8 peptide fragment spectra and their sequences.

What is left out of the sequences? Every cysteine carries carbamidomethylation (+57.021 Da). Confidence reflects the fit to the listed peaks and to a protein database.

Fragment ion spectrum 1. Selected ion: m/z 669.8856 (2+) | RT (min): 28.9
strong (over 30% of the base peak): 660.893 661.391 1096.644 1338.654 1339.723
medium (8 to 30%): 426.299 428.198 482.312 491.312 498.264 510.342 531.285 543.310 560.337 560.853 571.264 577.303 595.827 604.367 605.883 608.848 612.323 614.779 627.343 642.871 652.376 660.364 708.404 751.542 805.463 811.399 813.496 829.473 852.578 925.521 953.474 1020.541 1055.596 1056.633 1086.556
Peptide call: ELDETKIILHK, 99%
Peak labels: y4 = 510.342 | y7 = 852.578 | y8 2+ = 491.312 | y9 = 1096.644 | b9 = 1055.596 | y8-H2O 2+ = 482.312 | parent-H2O 2+ = 660.893 | parent-H2O 2+ 13C = 661.391

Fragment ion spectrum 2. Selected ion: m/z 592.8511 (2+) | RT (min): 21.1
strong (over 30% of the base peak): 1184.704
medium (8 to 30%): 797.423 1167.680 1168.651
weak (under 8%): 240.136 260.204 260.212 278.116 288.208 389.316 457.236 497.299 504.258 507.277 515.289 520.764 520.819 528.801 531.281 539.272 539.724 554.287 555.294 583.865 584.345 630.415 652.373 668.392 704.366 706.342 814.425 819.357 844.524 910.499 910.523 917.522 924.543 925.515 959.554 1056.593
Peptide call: KPDVDIEKIK, 90%
Peak labels: y5 = 630.415 | y7 = 844.524 | y8 = 959.554 | y9 = 1056.593 | y9 2+ = 528.801 | b7 = 797.423 | b8 = 925.515 | parent-NH3 2+ = 584.345 | parent = 1184.704

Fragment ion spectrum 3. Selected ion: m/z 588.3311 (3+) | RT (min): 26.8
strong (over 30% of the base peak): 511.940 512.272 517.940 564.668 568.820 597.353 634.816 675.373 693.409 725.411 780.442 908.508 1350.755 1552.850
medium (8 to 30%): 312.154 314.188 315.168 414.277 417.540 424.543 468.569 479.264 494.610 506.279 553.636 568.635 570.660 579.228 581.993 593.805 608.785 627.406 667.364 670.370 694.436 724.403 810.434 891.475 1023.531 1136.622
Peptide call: AKNVTILDQSPHQLAK, 90%
Peak labels: y6 = 693.409 | y7 = 780.442 | y8 = 908.508 | y9 = 1023.531 | y9 2+ = 512.272 | y10 = 1136.622 | y10 2+ = 568.820 | y12 = 1350.755 | y13 2+ = 725.411 | b3 = 314.188 | y8-NH3 = 891.475 | y12-NH3 2+ = 667.364 | internal-NVT = 315.168

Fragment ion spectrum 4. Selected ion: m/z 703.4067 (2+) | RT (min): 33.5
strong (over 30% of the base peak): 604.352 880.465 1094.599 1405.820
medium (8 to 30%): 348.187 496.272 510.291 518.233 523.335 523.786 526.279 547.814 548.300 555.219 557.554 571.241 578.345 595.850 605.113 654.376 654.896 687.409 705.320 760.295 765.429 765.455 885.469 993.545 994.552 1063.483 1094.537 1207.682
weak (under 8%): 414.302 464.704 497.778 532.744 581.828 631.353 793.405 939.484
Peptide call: VVITIDNQTFKK, 90%
Peak labels: y4 = 523.335 | y6 = 765.429 | y7 = 880.465 | y8 = 993.545 | y9 = 1094.599 | y10 = 1207.682 | y10 2+ = 604.352 | parent = 1405.820

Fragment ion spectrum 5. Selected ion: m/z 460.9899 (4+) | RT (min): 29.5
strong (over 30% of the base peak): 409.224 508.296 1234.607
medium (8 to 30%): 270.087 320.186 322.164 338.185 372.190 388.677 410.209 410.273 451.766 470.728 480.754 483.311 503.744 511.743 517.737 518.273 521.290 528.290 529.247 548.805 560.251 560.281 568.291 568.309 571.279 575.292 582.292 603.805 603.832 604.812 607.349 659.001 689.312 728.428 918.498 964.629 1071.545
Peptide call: YCEKRDPTLAVVAYR, 90%
Peak labels: y2 = 338.185 | y3 = 409.224 | y4 = 508.296 | y5 = 607.349 | b9 2+ = 582.292 | b10 = 1234.607

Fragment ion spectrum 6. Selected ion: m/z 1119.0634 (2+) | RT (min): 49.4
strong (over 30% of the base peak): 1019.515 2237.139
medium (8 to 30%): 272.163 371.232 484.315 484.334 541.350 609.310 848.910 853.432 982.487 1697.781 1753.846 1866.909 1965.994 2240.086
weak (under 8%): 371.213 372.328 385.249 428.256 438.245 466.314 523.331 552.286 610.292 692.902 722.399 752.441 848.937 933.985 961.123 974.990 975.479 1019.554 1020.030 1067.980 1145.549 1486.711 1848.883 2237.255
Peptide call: TVAVIGPNSDVTETMIGNYAGK, 90%
Peak labels: y4 = 438.245 | y5 = 552.286 | y6 = 609.310 | y7 = 722.399 | y8 = 853.432 | y16 2+ = 848.910 | y17 = 1753.846 | y18 = 1866.909 | y19 = 1965.994 | b3 = 272.163 | b4 = 371.232 | b5 = 484.315 | b6 = 541.350 | b8 = 752.441 | y18-H2O = 1848.883 | y19-NH3 2+ = 974.990 | b5-H2O = 466.314 | b6-H2O = 523.331 | parent = 2237.139

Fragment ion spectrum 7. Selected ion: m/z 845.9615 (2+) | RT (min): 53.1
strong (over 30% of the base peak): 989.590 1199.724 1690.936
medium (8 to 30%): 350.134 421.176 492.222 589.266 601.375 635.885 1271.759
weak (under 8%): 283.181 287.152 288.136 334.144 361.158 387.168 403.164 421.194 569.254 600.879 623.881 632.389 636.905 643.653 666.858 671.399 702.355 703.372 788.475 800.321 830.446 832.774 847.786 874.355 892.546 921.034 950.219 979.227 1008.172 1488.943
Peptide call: DSFAAPLPFSEILKR, 90%
Peak labels: y7 = 892.546 | y8 = 989.590 | y10 = 1199.724 | y11 2+ = 635.885 | y12 2+ = 671.399 | b3 = 350.134 | b4 = 421.176 | b6 = 589.266 | b7 = 702.355 | b4-H2O = 403.164 | parent = 1690.936

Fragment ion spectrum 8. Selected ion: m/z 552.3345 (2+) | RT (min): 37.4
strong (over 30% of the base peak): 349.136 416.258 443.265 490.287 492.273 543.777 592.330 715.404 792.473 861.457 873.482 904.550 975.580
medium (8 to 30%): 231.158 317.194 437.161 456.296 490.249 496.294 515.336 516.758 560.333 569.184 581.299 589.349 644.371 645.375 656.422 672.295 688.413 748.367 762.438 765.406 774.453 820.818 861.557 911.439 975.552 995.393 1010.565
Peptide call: KALFEVLQR, 90%
Peak labels: y3 = 416.258 | y4 = 515.336 | y5 = 644.371 | y8 = 975.552 | b6 = 688.413 | b4-NH3 = 443.265

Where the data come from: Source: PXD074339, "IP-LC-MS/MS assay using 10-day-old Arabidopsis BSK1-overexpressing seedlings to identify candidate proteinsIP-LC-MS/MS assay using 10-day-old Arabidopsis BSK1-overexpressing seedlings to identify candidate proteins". The sample was prepared from Arabidopsis thaliana. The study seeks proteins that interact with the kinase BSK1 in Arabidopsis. Experimental condition: material: seedlings; time: 10 days; extract: anti-GFP immunoprecipitation. Digestion of the proteins employed trypsin. The fragmentation method was CID, and the measurements were made on timsTOF Pro.